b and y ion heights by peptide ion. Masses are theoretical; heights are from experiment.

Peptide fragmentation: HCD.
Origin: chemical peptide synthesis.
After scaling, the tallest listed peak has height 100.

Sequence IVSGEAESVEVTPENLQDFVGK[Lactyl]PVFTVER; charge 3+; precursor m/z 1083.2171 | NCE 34
175.1190=18 y1
213.1598=5 b2
300.1918=2 b3
304.1616=7 y2
357.2133=6 b4
403.2299=6 y3
424.2372=2 y7^2
486.2558=4 b5
504.2776=13 y4
524.2953=2 y8^2
557.2930=4 b6
651.3461=13 y5
686.3356=7 b7
750.4145=3 y6
773.3676=4 b8
847.4672=100 y7
872.4360=5 b9
1001.4786=7 b10
1047.5834=11 y8
1074.5522=2 y18^2
1100.5470=5 b11
1104.6047=82 y9
1203.6732=25 y10
1350.7416=13 y11
1465.7686=16 y12
1593.8271=8 y13

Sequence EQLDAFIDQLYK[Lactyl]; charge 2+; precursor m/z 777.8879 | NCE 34
258.1085=100 b2
371.1925=28 b3
486.2195=5 b4
1069.5564=34 y8
1184.5834=85 y9
1297.6675=20 y10

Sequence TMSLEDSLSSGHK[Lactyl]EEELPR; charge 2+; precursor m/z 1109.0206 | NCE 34
175.1190=80 y1
272.1717=67 y2
385.2558=100 y3
514.2984=13 y4

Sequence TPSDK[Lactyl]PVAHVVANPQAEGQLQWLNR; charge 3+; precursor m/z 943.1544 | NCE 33
175.1190=24 y1
199.1077=20 b2
286.1397=6 b3
289.1619=22 y2
401.1667=11 b4
402.2459=18 y3
434.7242=3 b8^2
503.2536=91 b9^2
552.7878=47 b10^2
588.3253=43 y4
601.2828=22 b5
602.3220=22 b11^2
637.8406=14 b12^2
694.8621=20 b13^2
716.3839=34 y5
720.3731=40 y12^2
743.3884=4 b14^2
797.4039=7 b7
807.4177=9 b15^2
829.4679=37 y6
868.4411=32 b8
907.4576=6 b17^2
911.9816=20 y16^2
957.5265=16 y7
999.9976=4 b19^2
1005.5000=33 b9
1014.5479=83 y8
1104.5684=32 b10
1114.0902=10 y20^2
1143.5906=70 y9
1203.6368=14 b11
1214.6277=100 y10
1270.1506=8 b23^2
1274.6740=20 b12
1315.1777=5 y23^2
1342.6863=18 y11
1388.7168=48 b13
1439.7390=82 y12
1553.7819=21 y13
1613.8282=4 b15
1624.8190=19 y14
1723.8875=13 y15

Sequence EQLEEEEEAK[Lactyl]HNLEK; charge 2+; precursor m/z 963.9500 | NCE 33
147.1128=28 y1
258.1085=100 b2
276.1554=17 y2
371.1925=23 b3
389.2395=12 y3
500.2351=13 b4
503.2824=52 y4
629.2777=9 b5
640.3413=81 y5
826.3759=9 b13^2
835.3994=17 y13^2
840.4574=29 y6
890.8972=15 b14^2
911.4945=47 y7
1040.5371=44 y8
1169.5797=41 y9
1298.6223=54 y10
1427.6649=54 y11
1538.6605=18 b12
1556.7075=48 y12
1669.7915=34 y13

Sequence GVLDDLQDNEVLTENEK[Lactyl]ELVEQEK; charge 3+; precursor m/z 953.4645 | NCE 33
147.1128=97 y1
157.0972=34 b2
270.1812=28 b3
276.1554=73 y2
385.2082=31 b4
404.2140=23 y3
533.2566=100 y4
632.3250=44 y5
745.4091=41 y6
874.4517=70 y7
1074.5677=42 y8

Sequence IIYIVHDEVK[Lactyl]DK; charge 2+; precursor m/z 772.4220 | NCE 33
147.1128=13 y1
227.1754=86 b2
262.1397=22 y2
390.2387=84 b3
462.2558=30 y3
471.7300=40 y7^2
503.3228=12 b4
521.2642=22 y8^2
561.3243=20 y4
577.8062=13 y9^2
602.3912=4 b5
659.3379=37 y10^2
690.3668=23 y5
715.8799=14 y11^2
805.3938=50 y6
854.4771=4 b7
942.4527=100 y7
983.5197=8 b8
1041.5211=81 y8
1082.5880=7 b9
1154.6052=25 y9
1282.7042=4 b10
1317.6685=56 y10
1397.7311=3 b11
1430.7526=3 y11

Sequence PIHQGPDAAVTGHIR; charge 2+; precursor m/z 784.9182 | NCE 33
175.1190=10 y1
348.2030=20 b3
476.2616=11 b4
533.2831=8 b5
583.3311=6 y5
679.8499=57 y13^2
753.4366=10 y7
824.4737=21 y8
1036.5535=32 y10
1093.5748=100 y11
1221.6334=35 y12
1358.6924=6 y13

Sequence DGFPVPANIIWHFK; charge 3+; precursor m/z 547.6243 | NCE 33
147.1128=8 y1
173.0557=14 b2
294.1812=20 y2
320.1241=12 b3
431.2401=32 y3
479.2689=8 y7^2
514.7874=6 y8^2
563.3138=100 y9^2
612.8480=4 y10^2
617.3195=48 y4
730.4035=42 y5
843.4875=13 y6
957.5305=32 y7
1028.5676=26 y8
1125.6204=90 y9

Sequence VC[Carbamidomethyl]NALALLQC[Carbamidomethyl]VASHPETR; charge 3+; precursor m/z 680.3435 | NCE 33
175.1190=36 y1
260.1064=74 b2
276.1666=33 y2
374.1493=20 b3
445.1864=21 b4
448.7329=9 y8^2
502.2620=100 y4
528.7482=9 y9^2
558.2704=8 b5
592.7775=12 y10^2
639.3209=25 y5
649.3195=34 y11^2
705.8616=32 y12^2
726.3529=52 y6
741.3801=34 y13^2
742.3916=13 b7
797.3900=95 y7
797.9221=30 y14^2
833.4407=14 y15^2
890.4622=14 y16^2
896.4584=42 y8
1056.4891=96 y9
1184.5477=84 y10
1297.6317=45 y11
1410.7158=17 y12
1481.7529=18 y13

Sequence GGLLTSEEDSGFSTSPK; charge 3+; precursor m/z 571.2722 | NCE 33
115.0502=1 b2
147.1128=19 y1
228.1343=6 b3
244.1656=2 y2
333.6765=1 y6^2
341.2183=9 b4
432.2453=58 y4
442.2660=1 b5
592.2593=3 y11^2
666.3457=100 y6
1046.4636=1 b11
1183.5114=1 y11

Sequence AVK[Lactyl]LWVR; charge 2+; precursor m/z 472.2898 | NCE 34
171.1128=11 b2
175.1190=38 y1
274.1874=10 y2
371.2289=16 b3
387.2371=4 y5^2
436.7713=3 y6^2
460.2667=44 y3
573.3508=84 y4
773.4669=100 y5
872.5353=5 y6

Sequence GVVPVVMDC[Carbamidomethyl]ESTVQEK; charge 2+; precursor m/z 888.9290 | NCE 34
147.1128=44 y1
157.0972=64 b2
256.1656=21 b3
276.1554=21 y2
353.2183=15 b4
404.2140=22 y3
452.2867=13 b5
503.2824=29 y4
604.3301=25 y5
691.3621=46 y6
761.3498=20 y13^2
820.4047=18 y7
980.4354=52 y8
1095.4623=64 y9
1226.5028=100 y10
1325.5712=95 y11
1424.6396=20 y12
1521.6924=53 y13